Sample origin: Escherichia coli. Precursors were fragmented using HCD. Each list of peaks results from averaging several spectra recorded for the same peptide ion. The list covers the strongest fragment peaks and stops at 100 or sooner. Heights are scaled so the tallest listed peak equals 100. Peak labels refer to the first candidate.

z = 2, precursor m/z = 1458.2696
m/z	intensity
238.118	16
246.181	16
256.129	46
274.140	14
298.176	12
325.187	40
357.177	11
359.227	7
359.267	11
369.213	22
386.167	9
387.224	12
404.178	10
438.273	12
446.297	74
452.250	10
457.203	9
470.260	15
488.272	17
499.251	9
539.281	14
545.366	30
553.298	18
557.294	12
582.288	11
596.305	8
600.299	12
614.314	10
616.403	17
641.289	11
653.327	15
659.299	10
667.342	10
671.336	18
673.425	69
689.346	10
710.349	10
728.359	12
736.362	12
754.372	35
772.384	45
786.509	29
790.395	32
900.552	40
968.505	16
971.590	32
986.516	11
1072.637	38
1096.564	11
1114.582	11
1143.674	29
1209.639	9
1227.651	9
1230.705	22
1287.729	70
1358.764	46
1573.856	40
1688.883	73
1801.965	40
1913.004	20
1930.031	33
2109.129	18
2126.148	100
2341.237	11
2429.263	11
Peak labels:
| m/z | ion |
|---|---|
| 246.181 | y2+ +VK |
| 359.267 | y3+ +L |
| 446.297 | y4+ +S |
| 545.366 | y5+ +V |
| 616.403 | y6+ +A |
| 673.425 | y7+ +G |
| 786.509 | y8+ +L |
| 900.552 | y9+ +N |
| 971.590 | y10+ +A |
| 1072.637 | y11+ +T |
| 1143.674 | y12+ +A |
| 1230.705 | y13+ +S |
| 1287.729 | y14+ +G |
| 1358.764 | y15+ +A |
| 1573.856 | y17+ +NT |
| 1688.883 | y18+ +D |
| 1801.965 | y19+ +I |
| 1930.031 | y20+ +Q |
| 2126.148 | y22+ +PV |
| 2341.237 | y25+ +GGT |
| 274.140 | b3+ +ATT |
| 387.224 | b4+ +I |
| 488.272 | b5+ +T |
| 689.346 | b8+ +SGG |
| 790.395 | b9+ +T |
| 986.516 | b11+ +PV |
| 1114.582 | b12+ +Q |
| 1227.651 | b13+ +I |
| 1913.004 | y20-NH3+ |
| 2109.129 | y22-NH3+ |
| 256.129 | b3-H2O+ |
| 369.213 | b4-H2O+ |
| 470.260 | b5-H2O+ |
| 557.294 | b6-H2O+ |
| 614.314 | b7-H2O+ |
| 671.336 | b8-H2O+ |
| 772.384 | b9-H2O+ |
| 968.505 | b11-H2O+ |
| 1096.564 | b12-H2O+ |
| 1209.639 | b13-H2O+ |
| 359.227 | a4+ |
| 298.176 | int TPV |
| 325.187 | int PVQ |
| 357.177 | int QID |
| 438.273 | int PVQI |
| 553.298 | int PVQID |
| 667.342 | int PVQIDN |
Best hit: ATTITSGGTPVQIDNTAGSATANLGAVSLVK
Reliability: almost certain
Calculated monoisotopic mass: 2914.5247 Da; Share of listed intensity explained: 85%; Source protein: Flagellin (fliC, P04949); Residues: 276-306